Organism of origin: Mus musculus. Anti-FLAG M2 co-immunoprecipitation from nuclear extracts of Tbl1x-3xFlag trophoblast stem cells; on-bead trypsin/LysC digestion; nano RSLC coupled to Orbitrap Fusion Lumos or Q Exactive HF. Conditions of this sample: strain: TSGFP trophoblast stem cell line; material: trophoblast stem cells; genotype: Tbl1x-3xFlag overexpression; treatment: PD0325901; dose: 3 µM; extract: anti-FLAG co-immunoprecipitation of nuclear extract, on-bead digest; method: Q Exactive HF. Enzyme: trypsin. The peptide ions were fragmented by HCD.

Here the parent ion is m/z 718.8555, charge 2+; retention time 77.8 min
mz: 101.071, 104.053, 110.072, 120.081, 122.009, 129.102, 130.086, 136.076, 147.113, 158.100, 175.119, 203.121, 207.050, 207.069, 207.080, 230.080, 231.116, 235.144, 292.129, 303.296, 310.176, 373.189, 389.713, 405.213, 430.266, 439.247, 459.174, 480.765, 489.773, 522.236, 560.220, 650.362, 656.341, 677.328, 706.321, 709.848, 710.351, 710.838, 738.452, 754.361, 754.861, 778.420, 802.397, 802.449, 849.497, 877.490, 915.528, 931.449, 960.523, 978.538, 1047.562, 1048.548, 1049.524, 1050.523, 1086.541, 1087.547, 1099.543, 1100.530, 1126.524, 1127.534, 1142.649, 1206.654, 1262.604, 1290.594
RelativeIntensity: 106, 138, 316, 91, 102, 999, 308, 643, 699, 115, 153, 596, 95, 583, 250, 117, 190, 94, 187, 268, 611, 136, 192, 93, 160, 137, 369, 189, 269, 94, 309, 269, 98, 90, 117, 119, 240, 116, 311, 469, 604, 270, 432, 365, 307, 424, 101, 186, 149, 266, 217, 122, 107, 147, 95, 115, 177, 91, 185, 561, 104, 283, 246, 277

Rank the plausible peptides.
{"GPRPLEQVTC(mmts)YK": 0.99}

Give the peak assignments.
147.113: y1
310.176: y2
459.174: y3
560.220: y4
1126.524: y9
650.362: b6
778.420: b7
389.713: b7++
877.490: b8
439.247: b8++
978.538: b9
489.773: b9++
1127.534: b10
1290.594: b11
129.102: y1-H2O
130.086: y1-NH3
960.523: b9-H2O
480.765: b9-H2O++
849.497: a8
1099.543: a10
1262.604: a11
709.848: parent-H2O++
101.071: imm Q
136.076: imm Y

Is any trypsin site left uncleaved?
No.

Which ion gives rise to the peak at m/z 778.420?
The ion at m/z 778.420 is b7, corresponding to the first 7 residues (GPRPLEQ), charge 1+.

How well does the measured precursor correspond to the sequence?
By calculation the m/z is 718.8549, which means an error of +0.9 ppm.

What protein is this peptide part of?
Cleavage and polyadenylation specificity factor subunit 4 (Cpsf4, Q8BQZ5), residues 178 to 189.